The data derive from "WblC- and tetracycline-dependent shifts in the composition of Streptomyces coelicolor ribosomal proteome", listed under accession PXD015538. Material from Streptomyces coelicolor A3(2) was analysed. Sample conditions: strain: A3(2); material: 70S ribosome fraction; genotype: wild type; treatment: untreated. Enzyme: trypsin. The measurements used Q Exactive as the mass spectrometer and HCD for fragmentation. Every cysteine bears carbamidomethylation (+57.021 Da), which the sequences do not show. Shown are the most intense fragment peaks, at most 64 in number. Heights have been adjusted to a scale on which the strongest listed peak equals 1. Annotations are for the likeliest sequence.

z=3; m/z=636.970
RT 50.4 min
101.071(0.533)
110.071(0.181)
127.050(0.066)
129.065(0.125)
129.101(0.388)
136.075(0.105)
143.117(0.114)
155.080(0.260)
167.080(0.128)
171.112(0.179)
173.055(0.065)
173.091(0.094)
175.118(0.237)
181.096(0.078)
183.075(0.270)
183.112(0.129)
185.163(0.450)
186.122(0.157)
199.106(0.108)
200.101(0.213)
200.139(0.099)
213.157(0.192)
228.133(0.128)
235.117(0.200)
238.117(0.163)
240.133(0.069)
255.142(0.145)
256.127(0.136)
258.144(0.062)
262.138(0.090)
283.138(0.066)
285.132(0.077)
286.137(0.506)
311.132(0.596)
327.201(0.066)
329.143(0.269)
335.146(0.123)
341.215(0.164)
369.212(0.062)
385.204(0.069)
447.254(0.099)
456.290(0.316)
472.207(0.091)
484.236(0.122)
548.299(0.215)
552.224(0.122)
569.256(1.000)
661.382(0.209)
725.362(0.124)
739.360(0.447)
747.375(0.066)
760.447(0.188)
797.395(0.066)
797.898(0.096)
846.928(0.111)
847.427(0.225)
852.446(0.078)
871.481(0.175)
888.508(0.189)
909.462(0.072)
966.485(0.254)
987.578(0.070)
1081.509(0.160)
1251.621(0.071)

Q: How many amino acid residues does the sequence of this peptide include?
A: Peptide length = 18 residues.

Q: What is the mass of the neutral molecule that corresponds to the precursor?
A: 1907.888 Da, i.e. (m/z − 1.00728) × 3.

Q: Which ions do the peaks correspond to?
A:
569.256 → y4
311.132 → b3-H2O
101.071 → Q immonium
739.360 → y6
183.075 → b2-H2O
329.143 → b3
966.485 → y9
175.118 → y1
110.071 → H immonium
341.215 → GIGI internal
238.117 → PTG-H2O internal
1081.509 → y10
256.127 → PTG internal
228.133 → GGI internal
725.362 → y14++
335.146 → y2
484.236 → PTGLD internal
552.224 → y4-NH3
173.091 → a2
472.207 → y3
852.446 → y7
285.132 → y4++
909.462 → y8
1251.621 → y12
369.212 → PTGL internal

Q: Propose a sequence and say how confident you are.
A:
#1 EAQMPTGLDGGIGIPHCR, 0.99
Another precursor seems to contribute: GDLVQVITGKDK/2 at m/z 636.86, with b2 173.055, y2 262.138, b3 286.137, b4 385.204, y4 447.254, y5 548.299, y6 661.382, y7 760.447, y8 888.508, y9 987.578